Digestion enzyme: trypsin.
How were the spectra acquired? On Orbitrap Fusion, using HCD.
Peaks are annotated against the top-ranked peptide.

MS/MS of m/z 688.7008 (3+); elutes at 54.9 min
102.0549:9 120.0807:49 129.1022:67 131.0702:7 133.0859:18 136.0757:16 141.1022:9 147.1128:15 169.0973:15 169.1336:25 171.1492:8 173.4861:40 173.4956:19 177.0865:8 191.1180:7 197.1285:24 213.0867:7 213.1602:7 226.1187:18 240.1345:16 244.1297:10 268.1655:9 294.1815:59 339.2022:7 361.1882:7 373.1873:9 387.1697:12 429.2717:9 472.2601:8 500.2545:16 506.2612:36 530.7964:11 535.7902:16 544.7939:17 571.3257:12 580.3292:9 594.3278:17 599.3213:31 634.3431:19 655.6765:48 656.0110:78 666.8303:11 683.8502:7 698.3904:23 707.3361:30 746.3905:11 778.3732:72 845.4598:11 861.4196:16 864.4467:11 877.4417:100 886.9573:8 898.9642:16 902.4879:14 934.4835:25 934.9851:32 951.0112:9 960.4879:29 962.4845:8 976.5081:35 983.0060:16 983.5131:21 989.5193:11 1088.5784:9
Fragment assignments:
mz,ion
147.1128,y1 +K
294.1815,y2 +F
506.2612,y4 +PD
707.3361,y6 +SN
778.3732,y7 +A
877.4417,y8 +V
976.5081,y9 +V
683.8502,y12++ +FDK
898.9642,y16++
934.4835,y17++ +A
983.0060,y18++ +P
655.6765,y18+++
197.1285,b2 +VP
268.1655,b3 +A
339.2022,b4 +A
599.3213,b6 +M[Oxidation]I
698.3904,b7 +V
845.4598,b8 +F
960.4879,b9 +D
1088.5784,b10 +K
544.7939,b10++
594.3278,b11++ +V
129.1022,y1-H2O
902.4879,y17-CH4SO++
951.0112,y18-CH4SO++
535.7902,b10-H2O++
169.1336,a2
571.3257,a6
141.1022,internal-PA-CO
169.0973,internal-PA
213.0867,internal-PD
213.1602,internal-IV
240.1345,internal-PAA
244.1297,internal-DK
387.1697,internal-PAAM[Oxidation]
500.2545,internal-PAAM[Oxidation]I
120.0807,imm. F
656.0110,y18+++ 13C
934.9851,y17++ 13C
983.5131,y18++ 13C
Call: VPAAM[Oxidation]IVFDKVVASNPDFK
Probability: 99%
PTMs: oxidation on M5; Chemical formula: C95H150N22O27S; Cleavages seen: 15 of 18; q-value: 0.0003; Measured neutral mass: 2063.081 Da; Stretches of unproven order: M5-I6, S14-N15, P16-D17